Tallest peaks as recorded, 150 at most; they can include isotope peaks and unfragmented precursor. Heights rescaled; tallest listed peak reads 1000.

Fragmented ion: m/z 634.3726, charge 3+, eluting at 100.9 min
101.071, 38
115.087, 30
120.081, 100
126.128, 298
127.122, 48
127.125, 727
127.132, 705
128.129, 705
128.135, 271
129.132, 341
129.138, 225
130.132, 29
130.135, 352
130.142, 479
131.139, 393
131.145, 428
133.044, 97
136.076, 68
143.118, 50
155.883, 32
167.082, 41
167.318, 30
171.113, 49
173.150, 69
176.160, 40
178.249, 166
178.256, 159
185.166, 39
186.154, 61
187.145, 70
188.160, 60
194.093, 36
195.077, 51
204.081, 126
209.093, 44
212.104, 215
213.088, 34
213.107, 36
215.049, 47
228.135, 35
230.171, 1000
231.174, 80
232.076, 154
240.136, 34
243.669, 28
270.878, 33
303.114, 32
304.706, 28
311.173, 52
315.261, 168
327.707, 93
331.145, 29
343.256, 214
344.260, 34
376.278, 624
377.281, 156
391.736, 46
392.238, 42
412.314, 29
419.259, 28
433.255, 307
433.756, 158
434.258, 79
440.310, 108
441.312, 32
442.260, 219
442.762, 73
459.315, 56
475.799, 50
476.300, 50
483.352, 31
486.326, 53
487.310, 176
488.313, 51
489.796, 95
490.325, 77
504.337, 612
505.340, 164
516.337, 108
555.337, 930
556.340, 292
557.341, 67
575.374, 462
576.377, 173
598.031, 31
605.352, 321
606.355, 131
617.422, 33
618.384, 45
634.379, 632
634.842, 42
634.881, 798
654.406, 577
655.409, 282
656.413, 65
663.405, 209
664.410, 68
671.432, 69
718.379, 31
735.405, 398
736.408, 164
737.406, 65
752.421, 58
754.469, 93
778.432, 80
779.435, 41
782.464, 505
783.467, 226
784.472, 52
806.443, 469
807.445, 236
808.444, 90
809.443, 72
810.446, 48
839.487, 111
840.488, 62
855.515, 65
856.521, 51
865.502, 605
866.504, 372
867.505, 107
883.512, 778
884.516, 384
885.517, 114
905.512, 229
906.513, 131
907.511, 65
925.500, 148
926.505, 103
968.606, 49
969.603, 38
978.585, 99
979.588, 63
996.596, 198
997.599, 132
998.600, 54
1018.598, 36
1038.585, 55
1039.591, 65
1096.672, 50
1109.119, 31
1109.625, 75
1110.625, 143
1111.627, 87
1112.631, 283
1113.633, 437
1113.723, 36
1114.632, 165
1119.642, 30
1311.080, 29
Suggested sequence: (+229.16)-PLDVQTIVAC(+57.02)AQK(+229.16)
Certainty: 0.95
Calculated monoisotopic mass: 1900.0858 Da
Error: +5.4 ppm
Backbone bonds with an ion: 11 of 12
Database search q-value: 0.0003
Protein: Transketolase central region (Dhaf_4744, B8FYY7)
Position in protein: 227-239
Protein's organism: Desulfitobacterium hafniense
Order not fixed by the main ion series: P1-L2
Fragment annotation: 376.28 -> y1 +K(+229.16) | 504.34 -> y2 +Q | 575.37 -> y3 +A | 735.41 -> y4 +C(+57.02) | 806.44 -> y5 +A | 905.51 -> y6 +V | 1018.60 -> y7 +I | 1119.64 -> y8 +T | 440.31 -> b2 +(+229.16)-PL | 555.34 -> b3 +D | 654.41 -> b4 +V | 782.46 -> b5 +Q | 883.51 -> b6 +T | 996.60 -> b7 +I | 486.33 -> y2-H2O | 487.31 -> y2-NH3 | 718.38 -> y4-NH3 | 865.50 -> b6-H2O | 978.59 -> b7-H2O | 412.31 -> a2 | 754.47 -> a5 | 855.52 -> a6 | 968.61 -> a7 | 143.12 -> int(VA-CO) | 171.11 -> int(VA) | 204.08 -> int(AC(+57.02)-CO) | 228.14 -> int(VQ) | 232.08 -> int(AC(+57.02)) | 303.11 -> int(AC(+57.02)A) | 331.15 -> int(VAC(+57.02)) | 101.07 -> imm Q | 133.04 -> imm C(cam) | 230.17 -> intact tag | 126.13 -> tag reporter | 127.12 -> tag reporter | 127.13 -> tag reporter | 127.13 -> tag reporter | 128.13 -> tag reporter | 128.14 -> tag reporter | 129.13 -> tag reporter | 129.14 -> tag reporter | 130.13 -> tag reporter | 130.14 -> tag reporter | 130.14 -> tag reporter | 131.14 -> tag reporter | 131.15 -> tag reporter | 231.17 -> intact tag+i | 377.28 -> y1+i | 441.31 -> b2+i | 488.31 -> y2-NH3+i | 505.34 -> y2+i | 556.34 -> b3+i | 557.34 -> b3+2i | 576.38 -> y3+i | 655.41 -> b4+i | 656.41 -> b4+2i | 736.41 -> y4+i | 737.41 -> y4+2i | 783.47 -> b5+i | 784.47 -> b5+2i | 807.45 -> y5+i | 808.44 -> y5+2i | 809.44 -> y5+3i | 856.52 -> a6+i | 866.50 -> b6-H2O+i | 867.51 -> b6-H2O+2i | 884.52 -> b6+i | 885.52 -> b6+2i | 906.51 -> y6+i | 907.51 -> y6+2i | 969.60 -> a7+i | 979.59 -> b7-H2O+i | 997.60 -> b7+i | 998.60 -> b7+2i

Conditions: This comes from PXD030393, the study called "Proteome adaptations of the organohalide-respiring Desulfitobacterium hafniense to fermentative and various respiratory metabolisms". Organism: Desulfitobacterium hafniense DCB-2. Sample details: strain: DCB-2; material: cells; extract: OFF-Gel peptide fraction; fraction: 06. The sample was digested using trypsin. Instrument: Orbitrap Fusion Lumos; fragmentation: HCD.